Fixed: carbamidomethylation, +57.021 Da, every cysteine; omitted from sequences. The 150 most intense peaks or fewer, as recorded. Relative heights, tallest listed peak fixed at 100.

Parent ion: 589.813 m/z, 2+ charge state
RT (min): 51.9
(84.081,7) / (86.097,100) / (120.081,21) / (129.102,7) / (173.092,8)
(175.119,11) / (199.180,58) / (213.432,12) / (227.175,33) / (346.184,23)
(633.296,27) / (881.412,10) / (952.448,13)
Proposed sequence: LLATFATDNGR
Certainty: 0.99
Chemical formula: C51H83N15O17 | Calculated mass: 1177.6091 Da | Neutral mass: 1177.611 Da | Order not fixed by the main ion series: T4-F5, A6-D8, N9-G10
Peaks accounted for: 86.097 -> Imm-L/I; 120.081 -> Imm-F; 173.092 -> internal-AT; 175.119 -> y1; 199.180 -> a2; 227.175 -> b2; 346.184 -> y3; 633.296 -> y6; 881.412 -> y8; 952.448 -> y9

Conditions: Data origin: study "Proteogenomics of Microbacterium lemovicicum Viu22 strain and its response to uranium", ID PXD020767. The sample originates from Microbacterium sp. LEw-1055. Conditions of this sample: strain: Viu22. Proteins were cut into peptides with trypsin. These spectra were measured on Q Exactive HF.